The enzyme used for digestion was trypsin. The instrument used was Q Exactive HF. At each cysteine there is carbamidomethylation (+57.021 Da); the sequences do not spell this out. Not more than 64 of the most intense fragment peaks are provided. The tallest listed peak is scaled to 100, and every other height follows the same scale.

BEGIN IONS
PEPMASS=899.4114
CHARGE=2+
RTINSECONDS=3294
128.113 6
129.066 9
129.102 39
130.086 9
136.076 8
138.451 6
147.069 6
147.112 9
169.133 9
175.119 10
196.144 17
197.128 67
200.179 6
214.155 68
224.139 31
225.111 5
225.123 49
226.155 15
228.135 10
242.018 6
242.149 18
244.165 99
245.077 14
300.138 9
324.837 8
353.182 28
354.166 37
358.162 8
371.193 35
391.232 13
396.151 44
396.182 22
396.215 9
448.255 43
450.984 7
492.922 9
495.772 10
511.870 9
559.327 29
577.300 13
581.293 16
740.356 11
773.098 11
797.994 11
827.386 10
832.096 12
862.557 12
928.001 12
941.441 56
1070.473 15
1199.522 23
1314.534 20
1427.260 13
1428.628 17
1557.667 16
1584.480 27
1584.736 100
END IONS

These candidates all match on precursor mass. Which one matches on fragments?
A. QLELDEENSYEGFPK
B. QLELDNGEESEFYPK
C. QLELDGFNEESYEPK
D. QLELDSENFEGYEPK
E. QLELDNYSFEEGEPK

The answer is QLELDEENSYEGFPK, option A. How many b and y ions match? 13 for A, 6 for B, 6 for C, 6 for D and 6 for E.

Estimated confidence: 99%
Peak annotations: [(147.112, "y1"), (244.165, "y2"), (391.232, "y3"), (448.255, "y4"), (577.300, "y5"), (740.356, "y6"), (827.386, "y7"), (941.441, "y8"), (1070.473, "y9"), (1199.522, "y10"), (1314.534, "y11"), (242.149, "b2"), (371.193, "b3"), (129.102, "y1-H2O"), (130.086, "y1-NH3"), (226.155, "y2-H2O"), (224.139, "b2-H2O"), (225.123, "b2-NH3"), (353.182, "b3-H2O"), (354.166, "b3-NH3"), (581.293, "b5-H2O"), (214.155, "a2"), (245.077, "int. DE"), (358.162, "int. ELD"), (136.076, "immonium Y")]